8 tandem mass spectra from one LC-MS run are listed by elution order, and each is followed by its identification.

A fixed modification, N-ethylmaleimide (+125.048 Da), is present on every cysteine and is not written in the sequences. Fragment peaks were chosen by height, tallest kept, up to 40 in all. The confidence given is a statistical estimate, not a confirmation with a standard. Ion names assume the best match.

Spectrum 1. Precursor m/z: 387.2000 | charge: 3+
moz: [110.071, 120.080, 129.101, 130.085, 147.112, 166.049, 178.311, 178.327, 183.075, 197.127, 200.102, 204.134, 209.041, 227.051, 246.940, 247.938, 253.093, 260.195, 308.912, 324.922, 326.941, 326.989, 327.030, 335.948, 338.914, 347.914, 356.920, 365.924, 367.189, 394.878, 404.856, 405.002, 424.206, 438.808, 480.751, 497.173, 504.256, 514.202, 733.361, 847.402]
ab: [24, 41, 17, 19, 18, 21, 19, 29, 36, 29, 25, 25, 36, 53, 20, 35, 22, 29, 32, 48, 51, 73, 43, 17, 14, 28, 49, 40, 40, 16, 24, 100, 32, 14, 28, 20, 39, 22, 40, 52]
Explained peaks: 147.11 is y1 | 204.13 is y2 | 504.26 is y4 | 733.36 is y6 | 847.40 is y7 | 424.21 is y7^2 | 480.75 is y8^2 | 200.10 is b2 | 129.10 is y1-18 | 130.09 is y1-17 | 183.08 is b2-17 | 110.07 is immonium H
ID: AQINTQHYGK
Match probability: 0.99
Alternatives: none
Mods: none | Error: +0.0 ppm | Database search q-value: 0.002 | Order not fixed by the main ion series: A1-Q2, T5-Q6, H7-Y8

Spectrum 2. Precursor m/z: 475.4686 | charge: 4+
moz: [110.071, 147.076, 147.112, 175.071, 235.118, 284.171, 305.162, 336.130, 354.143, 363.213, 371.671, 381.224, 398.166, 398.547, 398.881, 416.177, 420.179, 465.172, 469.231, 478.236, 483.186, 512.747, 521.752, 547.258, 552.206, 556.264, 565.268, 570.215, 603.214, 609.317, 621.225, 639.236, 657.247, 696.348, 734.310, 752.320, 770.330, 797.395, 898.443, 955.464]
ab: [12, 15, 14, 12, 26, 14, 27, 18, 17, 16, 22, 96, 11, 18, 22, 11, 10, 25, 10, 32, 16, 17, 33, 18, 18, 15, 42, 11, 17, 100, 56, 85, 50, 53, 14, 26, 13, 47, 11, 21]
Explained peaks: 147.11 is y1 | 284.17 is y2 | 381.22 is y3 | 609.32 is y5 | 305.16 is y5^2 | 696.35 is y6 | 797.40 is y7 | 898.44 is y8 | 955.46 is y9 | 478.24 is y9^2 | 521.75 is y10^2 | 565.27 is y11^2 | 354.14 is b3 | 483.19 is b4 | 570.22 is b5 | 657.25 is b6 | 770.33 is b7 | 363.21 is y3-18 | 469.23 is y9-18^2 | 512.75 is y10-18^2 | 556.26 is y11-18^2 | 336.13 is b3-18 | 465.17 is b4-18 | 552.21 is b5-18 | 639.24 is b6-18 | 752.32 is b7-18 | 420.18 is b8-18^2 | 147.08 is internal SS-28 | 175.07 is internal SS | 235.12 is internal PH | 110.07 is immonium H
ID: ESHESSLSSGTTSPMPHK
Match probability: 0.99
Alternatives: none
Mods: none | Error: -1.2 ppm | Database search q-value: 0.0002 | Order not fixed by the main ion series: E1-H3, P14-M15

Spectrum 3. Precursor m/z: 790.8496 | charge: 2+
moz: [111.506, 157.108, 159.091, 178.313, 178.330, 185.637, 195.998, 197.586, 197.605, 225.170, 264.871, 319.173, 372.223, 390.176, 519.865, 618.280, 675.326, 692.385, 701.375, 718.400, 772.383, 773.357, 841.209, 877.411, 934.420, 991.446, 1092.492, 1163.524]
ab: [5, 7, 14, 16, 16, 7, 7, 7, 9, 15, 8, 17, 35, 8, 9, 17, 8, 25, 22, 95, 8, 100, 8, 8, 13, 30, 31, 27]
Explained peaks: 319.17 is y3 | 618.28 is y6 | 877.41 is y9 | 934.42 is y10 | 991.45 is y11 | 1092.49 is y12 | 1163.52 is y13 | 157.11 is y1-18 | 773.36 is y8-17 | 159.09 is immonium W
ID: SSGWATGGSATPSDGSR
Match probability: 0.90
Alternatives: none
Mods: none | Error: -1.0 ppm | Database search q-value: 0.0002 | Order not fixed by the main ion series: S1-W4, S9-T11, P12-D14, G15-R17

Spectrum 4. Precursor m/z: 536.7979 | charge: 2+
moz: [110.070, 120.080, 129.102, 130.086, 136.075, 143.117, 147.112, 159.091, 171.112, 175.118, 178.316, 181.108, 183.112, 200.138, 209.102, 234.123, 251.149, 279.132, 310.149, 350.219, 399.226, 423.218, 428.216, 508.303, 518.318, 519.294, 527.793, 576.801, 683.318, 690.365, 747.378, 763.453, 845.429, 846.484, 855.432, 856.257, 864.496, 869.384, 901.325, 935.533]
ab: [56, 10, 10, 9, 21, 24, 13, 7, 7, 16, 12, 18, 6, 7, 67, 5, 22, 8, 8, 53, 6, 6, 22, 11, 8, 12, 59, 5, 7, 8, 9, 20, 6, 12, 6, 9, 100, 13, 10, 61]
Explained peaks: 175.12 is y1 | 763.45 is y6 | 864.50 is y7 | 935.53 is y8 | 209.10 is b2 | 310.15 is b3 | 846.48 is y7-18 | 181.11 is a2 | 527.79 is p-18^2 | 110.07 is immonium H | 136.08 is immonium Y
ID: HATYVNVLR
Match probability: 0.90
Alternatives: none
Mods: none | Error: -1.2 ppm | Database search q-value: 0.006 | Order not fixed by the main ion series: Y4-L8

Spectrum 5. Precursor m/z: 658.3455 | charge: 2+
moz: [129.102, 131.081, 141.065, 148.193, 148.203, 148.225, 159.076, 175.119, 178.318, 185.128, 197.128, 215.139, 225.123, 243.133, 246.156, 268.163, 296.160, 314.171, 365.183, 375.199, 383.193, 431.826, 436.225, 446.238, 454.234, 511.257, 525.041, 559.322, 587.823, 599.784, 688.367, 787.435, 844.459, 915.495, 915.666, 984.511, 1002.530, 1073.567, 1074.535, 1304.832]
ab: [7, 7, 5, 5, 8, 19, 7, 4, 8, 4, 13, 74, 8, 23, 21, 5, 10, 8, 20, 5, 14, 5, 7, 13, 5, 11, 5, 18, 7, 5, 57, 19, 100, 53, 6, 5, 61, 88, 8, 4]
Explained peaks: 175.12 is y1 | 246.16 is y2 | 375.20 is y3 | 446.24 is y4 | 559.32 is y5 | 688.37 is y6 | 787.44 is y7 | 844.46 is y8 | 915.50 is y9 | 1002.53 is y10 | 1073.57 is y11 | 243.13 is b2 | 314.17 is b3 | 984.51 is y10-18 | 225.12 is b2-18 | 296.16 is b3-18 | 383.19 is b4-18 | 454.23 is b5-18 | 511.26 is b6-18 | 215.14 is a2 | 131.08 is internal AS-28 | 141.07 is internal AS-18 | 159.08 is internal AS | 185.13 is internal IA
ID: EIASAGVELAEAR
Match probability: 0.99
Alternatives: none
Mods: none | Error: -1.1 ppm | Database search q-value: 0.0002 | Order not fixed by the main ion series: E1-I2

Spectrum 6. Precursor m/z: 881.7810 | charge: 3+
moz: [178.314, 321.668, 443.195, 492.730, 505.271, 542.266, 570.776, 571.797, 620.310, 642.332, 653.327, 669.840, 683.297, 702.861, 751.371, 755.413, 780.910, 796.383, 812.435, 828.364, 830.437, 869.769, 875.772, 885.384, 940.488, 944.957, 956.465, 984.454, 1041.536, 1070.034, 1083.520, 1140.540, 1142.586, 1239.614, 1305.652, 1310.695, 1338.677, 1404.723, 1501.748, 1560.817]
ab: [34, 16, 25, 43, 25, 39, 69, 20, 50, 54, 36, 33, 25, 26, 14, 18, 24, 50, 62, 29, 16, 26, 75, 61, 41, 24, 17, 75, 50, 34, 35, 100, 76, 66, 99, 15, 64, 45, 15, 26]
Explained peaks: 505.27 is y4 | 642.33 is y5 | 321.67 is y5^2 | 755.41 is y6 | 812.44 is y7 | 940.49 is y8 | 1041.54 is y9 | 1142.59 is y10 | 571.80 is y10^2 | 1305.65 is y11 | 653.33 is y11^2 | 1404.72 is y12 | 702.86 is y12^2 | 1560.82 is y14 | 780.91 is y14^2 | 830.44 is y15^2 | 828.36 is b7 | 885.38 is b8 | 443.20 is b8^2 | 984.45 is b9 | 492.73 is b9^2 | 1083.52 is b10 | 542.27 is b10^2 | 1140.54 is b11 | 570.78 is b11^2 | 1239.61 is b12 | 620.31 is b12^2 | 1338.68 is b13 | 669.84 is b13^2 | 1501.75 is b14 | 751.37 is b14^2 | 944.96 is b18^2 | 1070.03 is b20^2 | 875.77 is p-18^3
ID: CRGSAVEGVVGVVYTTQGIHTTQR
Match probability: 0.99
Alternatives: none
Mods: only the fixed ones | Error: -0.9 ppm | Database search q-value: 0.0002 | Order not fixed by the main ion series: C1-E7, T21-R24

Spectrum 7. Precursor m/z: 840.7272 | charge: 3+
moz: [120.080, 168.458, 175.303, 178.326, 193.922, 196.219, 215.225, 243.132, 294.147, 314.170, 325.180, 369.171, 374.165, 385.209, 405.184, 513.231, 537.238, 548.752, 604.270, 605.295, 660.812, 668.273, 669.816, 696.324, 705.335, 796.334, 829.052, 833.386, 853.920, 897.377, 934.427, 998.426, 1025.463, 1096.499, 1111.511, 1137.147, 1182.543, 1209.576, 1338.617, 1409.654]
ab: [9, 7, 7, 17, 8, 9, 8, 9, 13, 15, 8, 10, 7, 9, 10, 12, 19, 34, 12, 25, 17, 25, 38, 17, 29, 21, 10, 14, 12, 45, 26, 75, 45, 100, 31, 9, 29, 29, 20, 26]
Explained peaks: 294.15 is y2 | 537.24 is y4 | 668.27 is y5 | 796.33 is y6 | 897.38 is y7 | 998.43 is y8 | 1111.51 is y9 | 1182.54 is y10 | 1025.46 is b12 | 513.23 is b12^2 | 1096.50 is b13 | 548.75 is b13^2 | 1209.58 is b14 | 605.30 is b14^2 | 1338.62 is b15 | 669.82 is b15^2 | 1409.65 is b16 | 705.34 is b16^2 | 604.27 is y5-64 | 934.43 is y8-64 | 660.81 is b15-18^2 | 696.32 is b16-18^2 | 853.92 is b19-18^2 | 243.13 is internal LE | 314.17 is internal ALE | 385.21 is internal AALE
ID: SSSAAGAHVDAAALEALTTQMNEM[Oxidation]K
Match probability: 0.90
Alternatives: none
Mods: oxidation on M24 | Error: -1.4 ppm | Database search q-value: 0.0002 | Order not fixed by the main ion series: S1-A12, N22-E23, M24-K25

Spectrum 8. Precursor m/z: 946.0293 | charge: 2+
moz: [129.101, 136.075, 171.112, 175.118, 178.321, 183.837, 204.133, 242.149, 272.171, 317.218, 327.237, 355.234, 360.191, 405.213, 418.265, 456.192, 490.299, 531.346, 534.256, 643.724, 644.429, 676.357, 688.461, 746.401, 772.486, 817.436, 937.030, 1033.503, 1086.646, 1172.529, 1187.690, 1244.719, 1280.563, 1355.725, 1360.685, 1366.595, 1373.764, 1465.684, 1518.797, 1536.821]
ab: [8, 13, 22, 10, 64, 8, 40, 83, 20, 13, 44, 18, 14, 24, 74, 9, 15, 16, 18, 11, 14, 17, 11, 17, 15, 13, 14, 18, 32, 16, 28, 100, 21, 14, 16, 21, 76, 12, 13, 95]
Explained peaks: 204.13 is y2 | 317.22 is y3 | 418.27 is y4 | 531.35 is y5 | 644.43 is y6 | 772.49 is y7 | 1086.65 is y10 | 1187.69 is y11 | 1244.72 is y12 | 1373.76 is y13 | 1536.82 is y14 | 171.11 is b2 | 242.15 is b3 | 355.23 is b4 | 1360.69 is b13 | 129.10 is y1-18 | 1355.73 is y13-18 | 1518.80 is y14-18 | 327.24 is a4 | 937.03 is p-18^2 | 405.21 is internal GAIY | 136.08 is immonium Y
ID: IGAIYEGTSNIQLITIGK
Match probability: 0.99
Alternatives: none
Mods: none | Error: -1.2 ppm | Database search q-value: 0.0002 | Order not fixed by the main ion series: I1-G2, S9-I11, G17-K18

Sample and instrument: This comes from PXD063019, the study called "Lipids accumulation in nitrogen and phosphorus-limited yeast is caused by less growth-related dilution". The study's record names Yarrowia lipolytica and Rhodotorula toruloides. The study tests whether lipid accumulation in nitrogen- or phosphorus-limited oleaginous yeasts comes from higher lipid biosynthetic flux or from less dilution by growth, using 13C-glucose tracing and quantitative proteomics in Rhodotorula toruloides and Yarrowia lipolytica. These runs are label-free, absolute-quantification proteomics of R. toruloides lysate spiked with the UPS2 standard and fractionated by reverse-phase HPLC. The sample: strain: IFO0880; material: cells; method: label-free data-dependent acquisition, Orbitrap Fusion Lumos. Proteolysis was carried out with trypsin. Fragmentation: HCD.